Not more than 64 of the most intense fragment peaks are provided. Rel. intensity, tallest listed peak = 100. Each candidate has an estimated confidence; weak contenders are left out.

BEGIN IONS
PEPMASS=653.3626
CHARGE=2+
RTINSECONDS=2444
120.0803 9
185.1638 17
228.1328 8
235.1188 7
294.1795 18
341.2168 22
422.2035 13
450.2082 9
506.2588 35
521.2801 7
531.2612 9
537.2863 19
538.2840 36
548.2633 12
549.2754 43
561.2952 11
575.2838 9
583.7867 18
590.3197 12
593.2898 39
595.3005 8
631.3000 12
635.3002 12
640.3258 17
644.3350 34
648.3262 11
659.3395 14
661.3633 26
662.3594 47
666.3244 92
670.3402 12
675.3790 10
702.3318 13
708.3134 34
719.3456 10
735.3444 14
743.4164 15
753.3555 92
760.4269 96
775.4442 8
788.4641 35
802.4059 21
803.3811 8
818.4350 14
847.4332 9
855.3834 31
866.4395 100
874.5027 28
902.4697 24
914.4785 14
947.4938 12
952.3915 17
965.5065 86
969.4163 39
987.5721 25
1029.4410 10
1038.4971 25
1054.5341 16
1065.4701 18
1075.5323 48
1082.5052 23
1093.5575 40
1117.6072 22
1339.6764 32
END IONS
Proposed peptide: LVQVLSPFSGMK [near certain]
Molecular formula: C60H100N14O16S; Calculated mass: 1304.7162 Da; Share of listed intensity explained: 33%; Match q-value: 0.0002; Source protein: 2-methoxy-6-polyprenyl-1,4-benzoquinol methylase, mitochondrial (COQ5, A0A7S0VRP3); Measured neutral mass: 1304.711 Da
Annotation:
- y8, 866.4395
- y7, 753.3555
- y6, 666.3244
- y9, 965.5065
- y10, 1093.5575
- y10-H2O++, 538.2840
- b3, 341.2168
- a2, 185.1638
- y7-H2O, 735.3444
- y4, 422.2035
- y9-H2O, 947.4938
- imm. F, 120.0803

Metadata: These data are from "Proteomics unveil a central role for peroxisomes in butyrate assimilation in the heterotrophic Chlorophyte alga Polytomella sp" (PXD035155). Biological source: Polytomella sp. SAG 198.80. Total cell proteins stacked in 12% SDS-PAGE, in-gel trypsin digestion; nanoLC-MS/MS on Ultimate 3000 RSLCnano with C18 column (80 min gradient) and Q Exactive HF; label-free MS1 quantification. Sample details: strain: SAG 198.80; material: cells; medium: HAP medium with acetate (1 gC/L); time: exponential growth phase. Enzyme used for proteolysis: trypsin. Analysis was carried out on Q Exactive HF.